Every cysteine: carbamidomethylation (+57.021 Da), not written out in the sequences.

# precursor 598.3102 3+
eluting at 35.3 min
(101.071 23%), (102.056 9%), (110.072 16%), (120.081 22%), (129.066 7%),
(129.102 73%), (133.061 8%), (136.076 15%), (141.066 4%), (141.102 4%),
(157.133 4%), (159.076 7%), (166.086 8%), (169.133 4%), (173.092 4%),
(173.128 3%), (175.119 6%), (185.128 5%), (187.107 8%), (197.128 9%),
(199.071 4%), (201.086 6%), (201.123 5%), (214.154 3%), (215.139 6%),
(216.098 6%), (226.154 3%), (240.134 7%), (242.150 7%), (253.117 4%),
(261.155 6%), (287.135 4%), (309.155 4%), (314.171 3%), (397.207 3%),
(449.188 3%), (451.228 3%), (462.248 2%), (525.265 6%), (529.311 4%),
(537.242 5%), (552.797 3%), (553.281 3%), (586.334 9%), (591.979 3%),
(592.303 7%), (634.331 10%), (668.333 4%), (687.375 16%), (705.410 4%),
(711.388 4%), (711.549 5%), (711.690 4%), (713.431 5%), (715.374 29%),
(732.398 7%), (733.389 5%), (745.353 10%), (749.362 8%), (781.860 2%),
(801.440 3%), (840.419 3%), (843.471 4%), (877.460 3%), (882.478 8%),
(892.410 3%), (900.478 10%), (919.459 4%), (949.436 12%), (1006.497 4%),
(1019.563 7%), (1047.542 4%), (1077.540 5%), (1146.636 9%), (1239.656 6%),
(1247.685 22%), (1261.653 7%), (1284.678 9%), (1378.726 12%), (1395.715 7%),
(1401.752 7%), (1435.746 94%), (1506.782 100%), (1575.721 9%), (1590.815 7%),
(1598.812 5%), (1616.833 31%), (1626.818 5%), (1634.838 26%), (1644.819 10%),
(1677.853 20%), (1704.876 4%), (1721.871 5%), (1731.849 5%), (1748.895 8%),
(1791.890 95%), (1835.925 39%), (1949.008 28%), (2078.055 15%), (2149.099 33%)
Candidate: ASQAGMTGYGRPRQIIS
Confidence: very strong, 99%
Lower-ranked matches: none
Theoretical neutral mass: 1791.9050 Da | Precursor error: +2.1 ppm | Bonds covered: 8 of 16 | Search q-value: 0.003 | Protein match: Transgelin (Tagln, P37804) | Taxon: Mus musculus | Stretches of unproven order: G8-R11, P12-S17
Marked peaks: 101.07 = imm(Q), 136.08 = imm(Y), 141.07 = b2-18, 159.08 = b2, 201.12 = y2-18, 287.14 = b3, 592.30 = prec-18(3+), 713.43 = y6, 1146.64 = y10, 1247.69 = y11, 1378.73 = y12, 1435.75 = y13, 1506.78 = y14, 1616.83 = y15-18, 1634.84 = y15, 1721.87 = y16

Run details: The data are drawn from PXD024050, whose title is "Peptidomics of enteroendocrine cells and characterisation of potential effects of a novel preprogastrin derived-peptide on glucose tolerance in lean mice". This one is from Mus musculus. Digestion: none; peptides measured without protease treatment. Acquisition instrument: Q Exactive.